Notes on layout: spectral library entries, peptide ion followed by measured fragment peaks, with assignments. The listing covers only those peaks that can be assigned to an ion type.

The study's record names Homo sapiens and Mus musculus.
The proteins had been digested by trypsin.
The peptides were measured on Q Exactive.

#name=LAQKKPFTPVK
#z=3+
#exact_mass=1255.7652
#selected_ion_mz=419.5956
|| mz || abundance || assignment ||
|| 101.071 || 19 || Q immonium ||
|| 129.102 || 100 || y1-H2O+ ||
|| 130.086 || 37 || y1-NH3+ ||
|| 147.113 || 46 || y1+ ||
|| 157.134 || 42 || a2+ ||
|| 169.133 || 9 || int PV-CO ||
|| 185.129 || 21 || b2+ ||
|| 197.129 || 8 || int PV ||
|| 200.103 || 17 || int AQ ||
|| 257.197 || 10 || int KK ||
|| 343.235 || 27 || y3+ ||
|| 344.705 || 9 || y6++ ||
|| 444.281 || 9 || y4+ ||
|| 527.824 || 16 || y9-H2O++ ||
|| 528.320 || 26 || y9-NH3++ ||
|| 572.349 || 36 || y10++ ||
|| 688.402 || 36 || y6+ ||
|| 816.500 || 14 || y7+ ||
|| 944.599 || 7 || y8+ ||
Reliability: 99%